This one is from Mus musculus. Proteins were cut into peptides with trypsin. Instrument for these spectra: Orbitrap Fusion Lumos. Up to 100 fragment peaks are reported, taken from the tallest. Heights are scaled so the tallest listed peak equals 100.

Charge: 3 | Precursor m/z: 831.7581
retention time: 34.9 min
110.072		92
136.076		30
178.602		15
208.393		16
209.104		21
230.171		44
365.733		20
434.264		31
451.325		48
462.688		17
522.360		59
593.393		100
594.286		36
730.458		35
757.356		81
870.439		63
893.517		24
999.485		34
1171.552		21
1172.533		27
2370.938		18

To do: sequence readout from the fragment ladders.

Precursor: m/z 831.7581; charge: 3+; neutral mass: 2492.252 Da.

In the y series, reading runs from the C-terminus and begins at water plus a proton (19.018):
y1 451.325: +432.307 = K(+304.21)
y2 522.360: +71.035 = A
y3 593.393: +71.033 = A
y4 730.458: +137.065 = H
y5 893.517: +163.059 = Y
From the end of the y ladder to the whole peptide (MH+): 1599.74 = a gap (residues unknown)

Series: b; read from: N-terminus; start: a proton (1.007):
b1 434.264: +433.257 = E with the terminal +304.21
b2 594.286: +160.022 = C(+57.02)
b3 757.356: +163.070 = Y
b4 870.439: +113.083 = L/I
b5 999.485: +129.046 = E

Joining the ladders at b 999.485 and y 893.517: 601.27 = a gap (residues unknown)

From these steps alone: [TMTpro]-EC[Carbamidomethyl]YLE(601.27 Da)YHAAK[TMTpro]. L is written for L/I.

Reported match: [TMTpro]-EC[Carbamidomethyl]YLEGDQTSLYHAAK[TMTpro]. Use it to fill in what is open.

601.27: GDQTSL, 601.271 by calculation
Peptide mass: 2492.250 Da (calculated).

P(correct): 99%
Peak identities: 451.33 (y(1)+); 522.36 (y(2)+); 593.39 (y(3)+); 730.46 (y(4)+); 365.73 (y(4)++); 893.52 (y(5)+); 434.26 (b(1)+); 594.29 (b(2)+); 757.36 (b(3)+); 870.44 (b(4)+); 999.49 (b(5)+); 209.10 (internal HA); 110.07 (imm. H); 136.08 (imm. Y)